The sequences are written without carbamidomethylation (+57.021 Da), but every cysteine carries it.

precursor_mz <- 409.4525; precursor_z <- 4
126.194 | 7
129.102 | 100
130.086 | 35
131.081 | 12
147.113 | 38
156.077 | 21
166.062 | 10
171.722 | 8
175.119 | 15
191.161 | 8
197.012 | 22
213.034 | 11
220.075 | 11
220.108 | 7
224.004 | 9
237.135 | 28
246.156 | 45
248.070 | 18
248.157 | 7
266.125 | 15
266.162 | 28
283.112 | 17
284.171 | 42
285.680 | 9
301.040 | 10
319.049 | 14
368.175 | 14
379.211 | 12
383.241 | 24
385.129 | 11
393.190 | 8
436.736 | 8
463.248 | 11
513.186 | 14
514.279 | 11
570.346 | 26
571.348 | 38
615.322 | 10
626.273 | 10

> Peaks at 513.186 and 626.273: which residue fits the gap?
Observed difference: 113.087. Matching residue: leucine or isoleucine (L/I). Residue mass: 113.084.

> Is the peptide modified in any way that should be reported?
None to report.

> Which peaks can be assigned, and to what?
- 129.102: y1-H2O
- 284.171: y2
- 147.113: y1
- 130.086: y1-NH3
- 266.162: y2-H2O
- 383.241: y3
- 248.070: b2
- 368.175: internal MVH
- 513.186: b4
- 379.211: internal HQI
- 385.129: b3
- 463.248: y11 3+
- 514.279: y4
- 220.075: a2
- 626.273: b5
- 615.322: y5
- 436.736: y7 2+

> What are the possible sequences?
#1 SCHQIHKETMVHK (0.99)

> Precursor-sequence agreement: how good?
The m/z calculates to 409.4527, so the error is -0.5 ppm.